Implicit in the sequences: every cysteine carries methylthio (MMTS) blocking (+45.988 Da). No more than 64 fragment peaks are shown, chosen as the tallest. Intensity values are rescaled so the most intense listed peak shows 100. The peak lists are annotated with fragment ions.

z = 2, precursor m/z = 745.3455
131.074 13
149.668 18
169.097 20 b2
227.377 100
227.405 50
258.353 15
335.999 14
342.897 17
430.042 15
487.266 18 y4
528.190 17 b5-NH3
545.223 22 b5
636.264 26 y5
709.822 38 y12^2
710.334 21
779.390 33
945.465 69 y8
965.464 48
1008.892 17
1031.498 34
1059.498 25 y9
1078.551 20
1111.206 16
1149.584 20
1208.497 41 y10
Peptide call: APICNPVLCPWGK
Assignment confidence: very high
PTMs: only the fixed ones; Calculated monoisotopic mass: 1488.6750 Da; Precursor error: +1.0 ppm; Explained intensity: 38%; Bonds covered: 7 of 12; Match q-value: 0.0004; From protein: S-formylglutathione hydrolase (ESD, P10768); Neutral mass: 1488.676 Da; Cleavage: one end was not made by the enzyme; Order not fixed by the main ion series: P6-L8, P10-K13

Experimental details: The sample analysed here came from Homo sapiens. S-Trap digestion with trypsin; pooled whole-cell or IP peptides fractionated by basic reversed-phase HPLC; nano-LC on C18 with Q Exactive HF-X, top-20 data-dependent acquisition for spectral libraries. Sample conditions: strain: HEK293T; material: whole-cell lysate; extract: none (whole-cell digest); pool: Control-PEROXO and HA-PEROXO cells combined, high pH fractionated. Enzyme used for proteolysis: trypsin. The mass spectrometer used for acquisition was Q Exactive HF-X.